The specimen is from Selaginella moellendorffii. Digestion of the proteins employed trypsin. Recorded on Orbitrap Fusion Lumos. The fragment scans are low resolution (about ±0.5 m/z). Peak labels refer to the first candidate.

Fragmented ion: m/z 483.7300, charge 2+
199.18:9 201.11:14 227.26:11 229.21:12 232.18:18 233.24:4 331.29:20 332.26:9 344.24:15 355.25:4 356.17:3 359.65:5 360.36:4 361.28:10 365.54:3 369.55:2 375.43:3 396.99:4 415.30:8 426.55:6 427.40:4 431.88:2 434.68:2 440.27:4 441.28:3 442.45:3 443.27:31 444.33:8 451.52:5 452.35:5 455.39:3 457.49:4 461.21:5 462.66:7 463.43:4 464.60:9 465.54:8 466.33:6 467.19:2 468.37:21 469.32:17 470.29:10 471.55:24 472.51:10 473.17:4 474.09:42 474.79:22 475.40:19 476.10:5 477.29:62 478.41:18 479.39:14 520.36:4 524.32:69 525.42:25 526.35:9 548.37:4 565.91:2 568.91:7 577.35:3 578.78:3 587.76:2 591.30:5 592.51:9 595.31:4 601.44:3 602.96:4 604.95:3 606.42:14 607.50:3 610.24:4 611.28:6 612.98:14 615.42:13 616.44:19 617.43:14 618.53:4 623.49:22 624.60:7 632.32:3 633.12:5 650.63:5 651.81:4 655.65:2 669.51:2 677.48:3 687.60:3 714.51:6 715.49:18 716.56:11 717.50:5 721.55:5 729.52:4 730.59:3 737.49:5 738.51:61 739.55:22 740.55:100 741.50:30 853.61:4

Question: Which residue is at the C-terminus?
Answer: R, that is, arginine.

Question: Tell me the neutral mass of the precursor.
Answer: 965.445 Da, where the mass equals 2 times (m/z − 1.00728).

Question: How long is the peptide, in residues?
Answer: 8 residues.

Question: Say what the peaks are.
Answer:
  361.28 y3
  524.32 y4
  623.49 y5
  738.51 y6
  229.21 b2
  344.24 b3
  443.27 b4
  606.42 b5
  677.48 b6
  201.11 a2
  415.30 a4
  474.79 p-H2O²⁺
  444.33 b4 iso1
  525.42 y4 iso1
  607.50 b5 iso1
  624.60 y5 iso1
  739.55 y6 iso1

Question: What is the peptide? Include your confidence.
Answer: DLDVYADR, high

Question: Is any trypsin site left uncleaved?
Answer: No.

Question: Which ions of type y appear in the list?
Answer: y3, y4, y5 and y6.